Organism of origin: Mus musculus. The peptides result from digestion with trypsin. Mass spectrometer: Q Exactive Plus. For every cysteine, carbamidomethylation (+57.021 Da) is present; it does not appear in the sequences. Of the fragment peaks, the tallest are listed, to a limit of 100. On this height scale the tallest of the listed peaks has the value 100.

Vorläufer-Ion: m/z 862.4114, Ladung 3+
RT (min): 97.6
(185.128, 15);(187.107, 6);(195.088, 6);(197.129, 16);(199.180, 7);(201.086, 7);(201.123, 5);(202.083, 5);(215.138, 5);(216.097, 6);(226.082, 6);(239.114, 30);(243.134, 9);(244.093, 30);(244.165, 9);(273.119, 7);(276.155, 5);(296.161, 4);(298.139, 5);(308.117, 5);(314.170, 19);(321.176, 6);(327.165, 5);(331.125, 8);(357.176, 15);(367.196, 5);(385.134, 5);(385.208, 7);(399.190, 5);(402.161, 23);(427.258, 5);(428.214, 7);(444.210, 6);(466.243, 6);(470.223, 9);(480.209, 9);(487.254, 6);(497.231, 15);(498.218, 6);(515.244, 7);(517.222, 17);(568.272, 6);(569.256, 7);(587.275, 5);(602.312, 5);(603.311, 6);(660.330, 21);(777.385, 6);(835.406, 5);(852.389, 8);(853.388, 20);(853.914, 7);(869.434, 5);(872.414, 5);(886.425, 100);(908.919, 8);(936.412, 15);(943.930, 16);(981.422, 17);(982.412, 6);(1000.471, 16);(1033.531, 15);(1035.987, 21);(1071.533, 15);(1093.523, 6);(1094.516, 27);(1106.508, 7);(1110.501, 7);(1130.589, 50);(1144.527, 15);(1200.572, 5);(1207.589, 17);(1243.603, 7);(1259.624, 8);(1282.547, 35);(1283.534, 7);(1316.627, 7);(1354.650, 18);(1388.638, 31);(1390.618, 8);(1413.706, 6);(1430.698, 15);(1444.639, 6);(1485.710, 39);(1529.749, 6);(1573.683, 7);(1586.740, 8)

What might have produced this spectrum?
  ASNELALAELEEDEGKPEGPANSSK [confident, 99%]

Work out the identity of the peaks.
886.425 [y9]; 402.161 [b4]; 660.330 [y7]; 1035.987 [y20^2+]; 314.170 [int ELA]; 1000.471 [y19^2+]; 943.930 [y18^2+]; 497.231 [b5-H2O]; 1071.533 [y11]; 357.176 [int NEL]; 331.125 [int SNE]; 273.119 [b3]; 515.244 [b5]; 428.214 [int NELA]; 385.208 [int ALAE]; 1573.683 [y15]; 569.256 [b6-NH3]; 444.210 [int SNEL]; 321.176 [y3]; 498.218 [b5-NH3]; 1444.639 [y14]; 603.311 [y6]; 568.272 [b6-H2O]; 1200.572 [y12]; 385.134 [b4-NH3]; 296.161 [int ELA-H2O]

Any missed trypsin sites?
No site was missed.

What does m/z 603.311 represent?
The peak at m/z 603.311 comes from y6, that is, the last 6 residues (PANSSK), charge 1+.

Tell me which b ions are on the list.
b3, b4 and b5.

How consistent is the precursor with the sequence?
Calculation gives m/z 862.4120, hence an error of -0.6 ppm.